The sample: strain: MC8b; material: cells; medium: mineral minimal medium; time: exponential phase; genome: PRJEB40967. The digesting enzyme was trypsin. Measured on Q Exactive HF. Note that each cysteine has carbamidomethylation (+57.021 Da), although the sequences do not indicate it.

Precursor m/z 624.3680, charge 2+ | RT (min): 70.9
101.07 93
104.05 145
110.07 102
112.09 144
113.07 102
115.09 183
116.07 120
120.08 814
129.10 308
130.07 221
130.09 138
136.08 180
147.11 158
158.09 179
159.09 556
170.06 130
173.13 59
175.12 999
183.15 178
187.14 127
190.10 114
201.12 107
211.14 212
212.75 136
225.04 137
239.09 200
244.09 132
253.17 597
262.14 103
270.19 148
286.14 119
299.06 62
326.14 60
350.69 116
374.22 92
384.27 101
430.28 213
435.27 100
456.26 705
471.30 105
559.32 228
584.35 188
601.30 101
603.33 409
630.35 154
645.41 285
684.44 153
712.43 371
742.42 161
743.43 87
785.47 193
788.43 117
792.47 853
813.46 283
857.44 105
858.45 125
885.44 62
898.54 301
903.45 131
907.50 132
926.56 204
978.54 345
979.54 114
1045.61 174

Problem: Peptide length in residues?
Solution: The peptide is 10 residues long.

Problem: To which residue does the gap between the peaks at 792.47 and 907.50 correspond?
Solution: The observed gap, 115.03, agrees with the residue mass of aspartate (D), 115.03.

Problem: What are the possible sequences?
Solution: IRADFPILFR
Estimated probability: 0.99

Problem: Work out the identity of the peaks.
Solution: {"y1+": 175.12, "y6+": 792.47, "imm(F)": 120.08, "b4+": 456.26, "b2-NH3+": 253.17, "b5+": 603.33, "y8+": 978.54, "y5+": 645.41, "b7+": 813.46, "y9-NH3++": 559.32, "internal PI": 211.14, "a7+": 785.47, "y1-NH3+": 158.09, "internal PI-CO": 183.15, "b2+": 270.19, "imm(R-NH3)": 112.09, "y7+": 907.50, "b6++": 350.69, "internal FPIL": 471.30, "y3+": 435.27}

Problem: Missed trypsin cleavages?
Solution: Number missed: 1, directly after R2.

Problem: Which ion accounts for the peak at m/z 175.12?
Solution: The peak at m/z 175.12 belongs to y1+, i.e. the last residue (R), charge 1+.

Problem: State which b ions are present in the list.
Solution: b2, b4, b5, b6 and b7.

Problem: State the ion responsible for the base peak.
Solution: The m/z 175.12 peak is y1+, meaning the last residue (R), charge 1+.